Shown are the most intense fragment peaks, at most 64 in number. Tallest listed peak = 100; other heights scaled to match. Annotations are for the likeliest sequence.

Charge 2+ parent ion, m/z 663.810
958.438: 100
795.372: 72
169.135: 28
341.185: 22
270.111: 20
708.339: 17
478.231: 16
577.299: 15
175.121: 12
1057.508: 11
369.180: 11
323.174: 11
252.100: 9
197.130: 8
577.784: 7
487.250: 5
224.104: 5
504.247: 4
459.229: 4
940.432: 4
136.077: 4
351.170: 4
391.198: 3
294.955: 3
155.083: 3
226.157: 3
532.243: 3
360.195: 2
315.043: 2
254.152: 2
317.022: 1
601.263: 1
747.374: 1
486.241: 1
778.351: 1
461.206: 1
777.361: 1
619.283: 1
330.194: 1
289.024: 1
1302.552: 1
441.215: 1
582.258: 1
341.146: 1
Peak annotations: 136.077 (immonium Y) | 155.083 (int GP) | 169.135 (int PV-CO) | 175.121 (y1) | 197.130 (int PV) | 252.100 (b3-H2O) | 254.152 (int GPV) | 270.111 (b3) | 341.185 (a4) | 351.170 (b4-H2O) | 360.195 (int PVY) | 369.180 (b4) | 391.198 (y3) | 461.206 (y4-NH3) | 478.231 (y4) | 504.247 (a5) | 532.243 (b5) | 577.299 (y5) | 577.784 (y10^2+) | 601.263 (b6-H2O) | 619.283 (b6) | 708.339 (y6) | 777.361 (y7-H2O) | 778.351 (y7-NH3) | 795.372 (y7) | 940.432 (y8-H2O) | 958.438 (y8) | 1057.508 (y9)
Matches:
#1 DGPVYSMVSTDR (confidence 99%)
Modifications: none
Formula: C55H87N15O21S
Bond coverage: 9 of 11
Protein: THO complex subunit 6 (THOC6, Q86W42)
Taxon: Homo sapiens

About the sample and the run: The sample under study is from Homo sapiens. Which fragmentation method? HCD.